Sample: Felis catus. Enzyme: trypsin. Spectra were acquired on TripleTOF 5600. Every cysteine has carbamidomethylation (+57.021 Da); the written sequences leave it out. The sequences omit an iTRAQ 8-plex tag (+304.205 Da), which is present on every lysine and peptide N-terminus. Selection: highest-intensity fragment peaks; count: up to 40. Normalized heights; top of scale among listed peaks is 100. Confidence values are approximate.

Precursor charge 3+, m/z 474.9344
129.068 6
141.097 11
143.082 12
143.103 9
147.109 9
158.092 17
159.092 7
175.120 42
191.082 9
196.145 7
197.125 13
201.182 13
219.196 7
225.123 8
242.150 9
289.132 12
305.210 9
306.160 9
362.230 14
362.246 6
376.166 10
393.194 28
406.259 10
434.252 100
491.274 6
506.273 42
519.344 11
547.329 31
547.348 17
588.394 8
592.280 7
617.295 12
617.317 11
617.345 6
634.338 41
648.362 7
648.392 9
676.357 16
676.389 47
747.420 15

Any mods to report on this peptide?
No, none to report.

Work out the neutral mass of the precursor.
(m/z − 1.00728) × 3 = 1421.781 Da.

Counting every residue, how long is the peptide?
Residue count: 9.

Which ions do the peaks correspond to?
y1-NH3	158.092
y1	175.120
internal-IQ	242.150
y2-NH3	289.132
y2	306.160
y3-NH3	376.166
y3	393.194
a1	406.259
b1	434.252
y4	506.273
a2	519.344
b2	547.348
y5-NH3	617.317
y5	634.338
a3	648.392
b3	676.389
y6	747.420

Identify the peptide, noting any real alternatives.
* ELEIQISMR (99%)

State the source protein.
RUN domain-containing protein (RUFY3, A0ABI7X7X1), residues 439 to 447.